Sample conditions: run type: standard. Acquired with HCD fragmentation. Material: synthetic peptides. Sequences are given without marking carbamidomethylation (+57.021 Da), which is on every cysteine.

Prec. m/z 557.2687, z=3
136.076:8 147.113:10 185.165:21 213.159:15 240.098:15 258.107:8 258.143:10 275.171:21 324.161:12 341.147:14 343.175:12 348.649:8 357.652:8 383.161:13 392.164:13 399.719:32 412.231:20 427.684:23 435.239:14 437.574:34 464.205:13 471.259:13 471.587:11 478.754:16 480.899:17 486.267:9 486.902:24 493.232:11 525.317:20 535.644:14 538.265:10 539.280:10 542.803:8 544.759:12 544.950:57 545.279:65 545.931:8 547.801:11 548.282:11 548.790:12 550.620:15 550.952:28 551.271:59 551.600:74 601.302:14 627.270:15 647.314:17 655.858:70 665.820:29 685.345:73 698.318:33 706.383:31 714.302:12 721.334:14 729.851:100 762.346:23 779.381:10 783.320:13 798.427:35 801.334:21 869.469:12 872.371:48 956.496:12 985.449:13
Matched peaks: 136.076 is Y immonium, 147.113 is y1, 258.143 is y2-NH3, 275.171 is y2, 343.175 is y5²⁺, 348.649 is b5-H2O²⁺, 357.652 is b5²⁺, 392.164 is b6-H2O²⁺, 399.719 is y6²⁺, 412.231 is y3, 427.684 is b7-H2O²⁺, 435.239 is y7²⁺, 464.205 is b3, 478.754 is y8²⁺, 493.232 is b8²⁺, 525.317 is y4, 551.271 is parent-H2O³⁺, 551.600 is parent-NH3³⁺, 627.270 is b4, 685.345 is y5, 698.318 is b11²⁺, 714.302 is b5, 762.346 is b12²⁺, 783.320 is b6-H2O, 798.427 is y6, 801.334 is b6, 869.469 is y7, 872.371 is b7, 956.496 is y8, 985.449 is b8
Likeliest peptide: RFCYSSALCLHQK (high)
Modified residues: only the fixed ones; Mass error: -1.3 ppm